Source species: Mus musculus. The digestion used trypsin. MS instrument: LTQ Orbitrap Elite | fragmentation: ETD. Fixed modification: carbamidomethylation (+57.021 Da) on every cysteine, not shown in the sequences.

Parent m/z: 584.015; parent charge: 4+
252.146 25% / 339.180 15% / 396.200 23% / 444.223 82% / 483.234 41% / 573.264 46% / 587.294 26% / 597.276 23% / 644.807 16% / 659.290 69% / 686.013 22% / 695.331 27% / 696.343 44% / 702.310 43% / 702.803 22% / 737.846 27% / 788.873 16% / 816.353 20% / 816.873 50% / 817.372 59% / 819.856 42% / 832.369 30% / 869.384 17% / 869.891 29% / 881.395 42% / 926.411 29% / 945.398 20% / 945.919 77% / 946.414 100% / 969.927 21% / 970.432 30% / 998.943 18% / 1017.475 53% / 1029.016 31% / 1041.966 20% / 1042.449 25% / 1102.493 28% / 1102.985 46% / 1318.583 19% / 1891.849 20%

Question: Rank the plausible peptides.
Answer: HPSGSNVSFSRDTEGGEEEPSK
Certainty: confident, 99%
Close rivals: -

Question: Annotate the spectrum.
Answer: 252.146 -> c2 | 339.180 -> c3 | 396.200 -> c4 | 444.223 -> z4 | 483.234 -> c5 | 573.264 -> z5 | 587.294 -> c11 2+ | 597.276 -> c6 | 644.807 -> c12 2+ | 659.290 -> z12 2+ | 695.331 -> c13 2+ | 696.343 -> c7 | 702.310 -> z6 | 702.803 -> z13 2+ | 816.353 -> z8 | 816.873 -> c16 2+ | 817.372 -> c16 2+ M+1 | 819.856 -> z15 2+ | 832.369 -> y8 | 869.384 -> z16 2+ | 869.891 -> z16 2+ M+1 | 881.395 -> c17 2+ | 926.411 -> z17 2+ | 945.398 -> z9 | 945.919 -> c18 2+ | 946.414 -> c18 2+ M+1 | 969.927 -> z18 2+ | 970.432 -> z18 2+ M+1 | 1017.475 -> c10 | 1041.966 -> z20 2+ | 1102.493 -> c21 2+ | 1102.985 -> c21 2+ M+1 | 1318.583 -> z12+H

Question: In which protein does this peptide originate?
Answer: Transmembrane protein 94 (Tmem94, Q7TSH8), residues 515 to 536.